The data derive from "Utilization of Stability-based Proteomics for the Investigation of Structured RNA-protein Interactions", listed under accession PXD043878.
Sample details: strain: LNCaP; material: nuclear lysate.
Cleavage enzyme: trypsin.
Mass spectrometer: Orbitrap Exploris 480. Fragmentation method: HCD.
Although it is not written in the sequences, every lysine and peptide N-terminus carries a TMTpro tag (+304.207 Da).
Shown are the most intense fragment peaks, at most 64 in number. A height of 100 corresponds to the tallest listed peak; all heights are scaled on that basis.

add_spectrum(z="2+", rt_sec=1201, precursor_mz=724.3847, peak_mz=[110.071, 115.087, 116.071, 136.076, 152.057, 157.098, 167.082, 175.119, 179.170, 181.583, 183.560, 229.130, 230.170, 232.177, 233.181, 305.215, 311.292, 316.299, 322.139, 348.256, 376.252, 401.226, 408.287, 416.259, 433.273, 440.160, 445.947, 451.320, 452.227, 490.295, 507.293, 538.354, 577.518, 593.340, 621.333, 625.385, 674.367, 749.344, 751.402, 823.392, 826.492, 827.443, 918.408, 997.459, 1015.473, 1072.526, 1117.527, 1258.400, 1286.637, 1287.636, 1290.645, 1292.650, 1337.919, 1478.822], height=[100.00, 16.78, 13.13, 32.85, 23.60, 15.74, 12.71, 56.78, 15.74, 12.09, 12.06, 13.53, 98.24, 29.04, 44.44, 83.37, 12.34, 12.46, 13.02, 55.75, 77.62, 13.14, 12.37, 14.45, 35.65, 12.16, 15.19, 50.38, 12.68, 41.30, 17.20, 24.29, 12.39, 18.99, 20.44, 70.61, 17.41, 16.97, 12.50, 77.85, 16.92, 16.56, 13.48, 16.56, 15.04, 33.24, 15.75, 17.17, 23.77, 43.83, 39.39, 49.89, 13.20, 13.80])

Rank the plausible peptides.
AGGMSDSSK
Match confidence: 0.99

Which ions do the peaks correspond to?
305.215 [whole tag]; 348.256 [a1+]; 376.252 [b1+]; 433.273 [b2+]; 451.320 [y1+]; 490.295 [b3+]; 538.354 [y2+]; 593.340 [a4+]; 621.333 [b4+]; 625.385 [y3+]; 823.392 [b6+]; 827.443 [y5+]; 997.459 [b8+]; 1072.526 [y8+]